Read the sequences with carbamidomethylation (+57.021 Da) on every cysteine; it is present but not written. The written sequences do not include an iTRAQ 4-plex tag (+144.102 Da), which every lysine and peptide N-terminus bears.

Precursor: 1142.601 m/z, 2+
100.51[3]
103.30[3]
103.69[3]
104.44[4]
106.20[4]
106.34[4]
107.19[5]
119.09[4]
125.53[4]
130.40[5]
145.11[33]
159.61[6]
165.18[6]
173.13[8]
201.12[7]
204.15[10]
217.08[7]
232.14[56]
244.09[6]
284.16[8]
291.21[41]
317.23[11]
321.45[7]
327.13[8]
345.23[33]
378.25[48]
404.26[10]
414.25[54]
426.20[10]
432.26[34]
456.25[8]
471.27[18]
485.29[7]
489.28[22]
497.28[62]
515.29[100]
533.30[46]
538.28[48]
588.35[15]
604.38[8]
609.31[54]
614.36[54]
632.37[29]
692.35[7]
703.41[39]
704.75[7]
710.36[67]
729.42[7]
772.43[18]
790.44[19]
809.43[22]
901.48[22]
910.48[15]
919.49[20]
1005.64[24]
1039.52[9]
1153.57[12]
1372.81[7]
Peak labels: 291.21 y_1+ +K; 378.25 y_2+ +S; 538.28 y_3+ +C; 609.31 y_4+ +A; 710.36 y_5+ +T; 809.43 y_6+ +V; 910.48 y_7+ +T; 1039.52 y_8+ +E; 1153.57 y_9+ +N; 232.14 b_1+ +S; 345.23 b_2+ +L; 432.26 b_3+ +S; 533.30 b_4+ +T; 632.37 b_5+ +V; 703.41 b_6+ +A; 790.44 b_7+ +S; 919.49 b_8+ +E; 692.35 y_5-H2O+; 414.25 b_3-H2O+; 515.29 b_4-H2O+; 614.36 b_5-H2O+; 772.43 b_7-H2O+; 901.48 b_8-H2O+; 204.15 a_1+; 317.23 a_2+; 404.26 a_3+; 604.38 a_5+; 173.13 internal-LS-CO; 201.12 internal-LS; 217.08 internal-SE; 244.09 internal-NE; 456.25 internal-ELVN; 145.11 intact tag
Peptide call: SLSTVASELVNETVTACSK
Probability: 99%
Modifications: only the fixed ones
Calculated mass: 2283.1872 Da
Matched intensity: 79%
Protein match: A-kinase anchor protein 3 (Akap3, O88987)
Protein positions: 171-189
Protein's organism: Mus musculus

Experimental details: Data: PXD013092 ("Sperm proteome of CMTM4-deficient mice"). Species: Mus musculus. Digestion protease: trypsin. Acquisition was done on Q Exactive.